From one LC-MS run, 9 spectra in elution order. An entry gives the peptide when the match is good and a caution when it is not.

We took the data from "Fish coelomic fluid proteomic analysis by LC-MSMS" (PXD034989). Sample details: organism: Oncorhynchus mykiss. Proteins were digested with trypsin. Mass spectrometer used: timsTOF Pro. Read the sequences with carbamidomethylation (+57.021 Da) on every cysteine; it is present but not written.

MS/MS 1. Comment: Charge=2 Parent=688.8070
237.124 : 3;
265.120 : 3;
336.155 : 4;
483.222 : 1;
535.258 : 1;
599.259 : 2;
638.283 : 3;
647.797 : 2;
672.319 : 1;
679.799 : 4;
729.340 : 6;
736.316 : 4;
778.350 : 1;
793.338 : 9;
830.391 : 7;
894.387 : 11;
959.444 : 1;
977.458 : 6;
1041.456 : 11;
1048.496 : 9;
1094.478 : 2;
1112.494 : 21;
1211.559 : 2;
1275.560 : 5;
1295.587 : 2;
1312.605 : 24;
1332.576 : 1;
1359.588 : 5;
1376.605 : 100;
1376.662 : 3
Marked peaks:
599.259: y4
736.316: y5 +H
793.338: y6 +G
894.387: y7 +T
1041.456: y8 +F
1112.494: y9 +A
1275.560: y10 +Y
638.283: y10^2
265.120: b2 +TY
336.155: b3 +A
483.222: b4 +F
778.350: b7 +TGH
535.258: y4-CH4SO
672.319: y5-CH4SO
729.340: y6-CH4SO
830.391: y7-CH4SO
977.458: y8-CH4SO
1048.496: y9-CH4SO
1094.478: y9-H2O
1211.559: y10-CH4SO
237.124: a2
679.799: parent-H2O^2
1376.605: parent
Match: TYAFTGHNYM[+15.9949]R (prob. 99%)
Protein match: Hemopexin (hpxb, A0A8C7SZC7)

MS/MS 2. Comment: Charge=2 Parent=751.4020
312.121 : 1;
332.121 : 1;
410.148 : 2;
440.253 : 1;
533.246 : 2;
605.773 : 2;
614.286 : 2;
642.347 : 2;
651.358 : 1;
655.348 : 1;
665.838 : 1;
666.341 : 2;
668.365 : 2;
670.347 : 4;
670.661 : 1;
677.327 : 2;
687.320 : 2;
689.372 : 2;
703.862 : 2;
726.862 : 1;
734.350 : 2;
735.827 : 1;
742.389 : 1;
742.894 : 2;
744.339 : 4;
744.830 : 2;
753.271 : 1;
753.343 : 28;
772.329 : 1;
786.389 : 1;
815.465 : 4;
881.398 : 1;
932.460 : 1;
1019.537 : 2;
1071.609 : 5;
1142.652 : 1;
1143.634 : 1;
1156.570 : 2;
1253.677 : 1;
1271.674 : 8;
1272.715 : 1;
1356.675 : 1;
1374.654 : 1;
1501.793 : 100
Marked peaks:
1071.609: y10
1142.652: y11 +A
1271.674: y12 +E
1253.677: y12-H2O
742.389: parent-H2O^2
742.894: parent-NH3^2
1501.793: parent
Match: MVEAEKPVAAETVK (prob. 60%)

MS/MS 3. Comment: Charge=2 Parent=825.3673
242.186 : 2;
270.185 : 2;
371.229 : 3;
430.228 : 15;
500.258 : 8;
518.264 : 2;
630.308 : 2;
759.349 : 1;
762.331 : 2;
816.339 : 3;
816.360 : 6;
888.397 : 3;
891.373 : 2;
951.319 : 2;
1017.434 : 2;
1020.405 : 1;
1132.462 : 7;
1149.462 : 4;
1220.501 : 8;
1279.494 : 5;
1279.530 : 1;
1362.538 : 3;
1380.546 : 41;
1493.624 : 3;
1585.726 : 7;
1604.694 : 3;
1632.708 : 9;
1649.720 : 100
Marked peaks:
762.331: y6
891.373: y7 +E
1020.405: y8 +E
1149.462: y9 +E
1493.624: y13
630.308: b6
759.349: b7 +E
888.397: b8 +E
1017.434: b9 +E
816.360: parent-H2O^2
1649.720: parent
Match: RGSSLEEEEAEEER (prob. 90%)
Protein match: Calcium voltage-gated channel subunit alpha1 I (CACNA1I, A0A674C971)

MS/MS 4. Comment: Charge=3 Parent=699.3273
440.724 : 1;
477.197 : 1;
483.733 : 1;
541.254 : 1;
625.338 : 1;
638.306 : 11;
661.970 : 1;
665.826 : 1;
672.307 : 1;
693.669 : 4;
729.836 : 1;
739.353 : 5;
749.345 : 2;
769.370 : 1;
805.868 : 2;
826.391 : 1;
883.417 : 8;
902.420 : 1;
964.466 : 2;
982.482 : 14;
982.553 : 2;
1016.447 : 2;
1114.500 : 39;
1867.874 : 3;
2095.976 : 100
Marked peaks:
541.254: y4
638.306: y5 +P
739.353: y6 +T
902.420: y7 +Y
1114.500: y9 +PD
805.868: y14^2
1867.874: y16 +EK
826.391: b7
883.417: b8 +G
982.482: b9 +V
729.836: b13^2
964.466: b9-H2O
769.370: b14-H2O^2
2095.976: parent
477.197: internal-PDYT
Match: IDEKNPEGVPDYTPPCHK (prob. 99%)

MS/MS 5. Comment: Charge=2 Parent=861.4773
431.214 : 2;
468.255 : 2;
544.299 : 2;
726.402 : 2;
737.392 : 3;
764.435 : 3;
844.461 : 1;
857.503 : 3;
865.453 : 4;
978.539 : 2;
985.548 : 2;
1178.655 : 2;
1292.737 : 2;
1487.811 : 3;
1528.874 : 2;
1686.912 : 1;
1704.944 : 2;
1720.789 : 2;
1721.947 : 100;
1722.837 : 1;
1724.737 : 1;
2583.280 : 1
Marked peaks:
468.255: y4
737.392: y7 +PTA
865.453: y8 +Q
978.539: y9 +I
1178.655: y11 +SL
764.435: y14^2 +HVL
431.214: b4
544.299: b5 +L
857.503: b8 +SLI
985.548: b9 +Q
726.402: b7-H2O
1721.947: parent
Match: GHHVLSLIQPTAPHSK (prob. 90%)

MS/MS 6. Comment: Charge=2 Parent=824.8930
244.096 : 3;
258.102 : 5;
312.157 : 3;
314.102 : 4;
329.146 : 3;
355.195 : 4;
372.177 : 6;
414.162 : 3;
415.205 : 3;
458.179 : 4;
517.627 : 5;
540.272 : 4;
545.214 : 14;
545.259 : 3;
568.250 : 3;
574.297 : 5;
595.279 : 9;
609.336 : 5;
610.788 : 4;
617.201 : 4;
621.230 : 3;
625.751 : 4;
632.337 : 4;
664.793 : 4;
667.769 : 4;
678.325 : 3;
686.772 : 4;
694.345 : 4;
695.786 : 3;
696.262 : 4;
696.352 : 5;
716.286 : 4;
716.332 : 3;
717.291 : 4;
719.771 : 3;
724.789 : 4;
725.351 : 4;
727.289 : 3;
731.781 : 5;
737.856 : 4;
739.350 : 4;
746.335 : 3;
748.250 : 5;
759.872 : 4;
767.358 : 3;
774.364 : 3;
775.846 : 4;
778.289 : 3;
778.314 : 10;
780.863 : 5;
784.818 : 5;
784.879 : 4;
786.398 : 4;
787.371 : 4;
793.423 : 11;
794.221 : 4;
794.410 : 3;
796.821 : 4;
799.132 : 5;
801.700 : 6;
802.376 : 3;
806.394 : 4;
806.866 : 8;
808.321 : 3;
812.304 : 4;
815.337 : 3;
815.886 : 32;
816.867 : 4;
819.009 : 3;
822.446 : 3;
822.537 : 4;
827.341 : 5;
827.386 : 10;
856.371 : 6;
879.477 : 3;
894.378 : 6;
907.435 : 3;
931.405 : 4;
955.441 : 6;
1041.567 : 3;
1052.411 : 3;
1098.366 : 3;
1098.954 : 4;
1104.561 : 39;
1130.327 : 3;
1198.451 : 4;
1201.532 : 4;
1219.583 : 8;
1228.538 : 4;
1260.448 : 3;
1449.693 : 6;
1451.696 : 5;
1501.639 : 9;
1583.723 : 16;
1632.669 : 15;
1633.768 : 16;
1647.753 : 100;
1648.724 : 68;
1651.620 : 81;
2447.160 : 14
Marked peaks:
595.279: y5
694.345: y6 +V
793.423: y7 +V
1104.561: y10 +PDV
1219.583: y11 +D
1449.693: y13 +ET
725.351: y13^2
329.146: b3 +AQE
545.214: b5 +TD
856.371: b8 +PDV
955.441: b9 +V
1201.532: b11 +VM[+15.9949]
716.332: y13-H2O^2
780.863: y14-NH3^2
815.886: parent-H2O^2
Match: AQETDPDVVVM[+15.9949]ATEK (prob. 99%)

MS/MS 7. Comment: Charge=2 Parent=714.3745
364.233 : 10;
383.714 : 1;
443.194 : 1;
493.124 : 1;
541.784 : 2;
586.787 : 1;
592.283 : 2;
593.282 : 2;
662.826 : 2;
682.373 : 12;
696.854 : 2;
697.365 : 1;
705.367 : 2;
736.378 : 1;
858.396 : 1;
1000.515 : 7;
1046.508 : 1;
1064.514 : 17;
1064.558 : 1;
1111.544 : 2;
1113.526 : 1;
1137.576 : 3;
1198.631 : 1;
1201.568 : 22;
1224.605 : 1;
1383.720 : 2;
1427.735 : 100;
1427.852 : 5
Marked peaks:
1064.514: y10
1201.568: y11 +H
364.233: b3 +LLH
1111.544: b10
1224.605: b11 +L
1000.515: y10-CH4SO
1046.508: y10-H2O
1137.576: y11-CH4SO
592.283: y11-H2O^2
682.373: parent-CH4SO^2
705.367: parent-H2O^2
1427.735: parent
Match: LLHPTM[+15.9949]MGDVLGK (prob. 45%); LLHPTMM[+15.9949]GDVLGK (prob. 45%)
The peaks do not settle the modification site.

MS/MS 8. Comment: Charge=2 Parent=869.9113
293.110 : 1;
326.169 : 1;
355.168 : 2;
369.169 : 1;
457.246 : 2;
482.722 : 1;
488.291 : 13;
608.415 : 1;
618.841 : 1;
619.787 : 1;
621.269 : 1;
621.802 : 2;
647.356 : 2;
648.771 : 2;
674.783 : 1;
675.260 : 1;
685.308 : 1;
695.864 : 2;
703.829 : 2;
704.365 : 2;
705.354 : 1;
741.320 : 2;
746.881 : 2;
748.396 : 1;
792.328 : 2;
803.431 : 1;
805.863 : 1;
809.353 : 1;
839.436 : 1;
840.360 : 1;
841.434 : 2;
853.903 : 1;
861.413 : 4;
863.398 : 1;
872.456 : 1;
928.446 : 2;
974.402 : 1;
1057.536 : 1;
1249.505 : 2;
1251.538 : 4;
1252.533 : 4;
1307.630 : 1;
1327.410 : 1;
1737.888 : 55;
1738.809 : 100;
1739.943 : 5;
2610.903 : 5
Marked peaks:
488.291: y4
704.365: y6 +TD
841.434: y7 +H
928.446: y8 +S
621.802: y11^2 +SVQ
1251.538: b11
674.783: b12^2 +P
1738.809: parent
1252.533: b11 iso1
Match: GEFYSVQSHTDPPFK (prob. 90%)

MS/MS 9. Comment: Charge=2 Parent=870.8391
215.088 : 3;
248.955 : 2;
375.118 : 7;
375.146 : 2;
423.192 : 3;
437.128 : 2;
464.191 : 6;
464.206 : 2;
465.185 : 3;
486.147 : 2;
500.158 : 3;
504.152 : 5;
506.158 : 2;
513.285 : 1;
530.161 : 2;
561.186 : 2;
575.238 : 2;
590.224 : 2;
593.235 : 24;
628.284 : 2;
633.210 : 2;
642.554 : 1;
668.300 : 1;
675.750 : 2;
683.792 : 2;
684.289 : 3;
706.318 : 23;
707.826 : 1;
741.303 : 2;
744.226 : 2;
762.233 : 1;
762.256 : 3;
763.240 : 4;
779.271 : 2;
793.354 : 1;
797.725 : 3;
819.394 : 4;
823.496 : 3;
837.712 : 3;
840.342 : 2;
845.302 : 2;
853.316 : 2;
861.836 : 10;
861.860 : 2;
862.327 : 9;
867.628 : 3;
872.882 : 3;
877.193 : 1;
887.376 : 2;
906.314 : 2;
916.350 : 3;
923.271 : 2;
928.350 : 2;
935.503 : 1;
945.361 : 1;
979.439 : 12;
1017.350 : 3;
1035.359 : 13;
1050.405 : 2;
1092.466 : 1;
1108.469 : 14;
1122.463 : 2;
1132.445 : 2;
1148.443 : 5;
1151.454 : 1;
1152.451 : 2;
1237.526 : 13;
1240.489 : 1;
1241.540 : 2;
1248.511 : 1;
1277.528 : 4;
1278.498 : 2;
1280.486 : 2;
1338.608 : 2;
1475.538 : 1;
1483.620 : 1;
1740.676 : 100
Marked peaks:
464.191: y3 +CER
593.235: y4 +E
706.318: y5 +L
819.394: y6 +I
979.439: y7 +C
1108.469: y8 +E
1237.526: y9 +E
683.792: y10^2 +E
741.303: y11^2 +D
375.118: b4
504.152: b5 +E
633.210: b6 +E
762.233: b7 +E
1035.359: b9 +CI
1148.443: b10 +L
486.147: b5-H2O
744.226: b7-H2O
1017.350: b9-H2O
861.836: parent-H2O^2
862.327: parent-NH3^2
1740.676: parent
Match: DGSDEEECILECER (prob. 99%)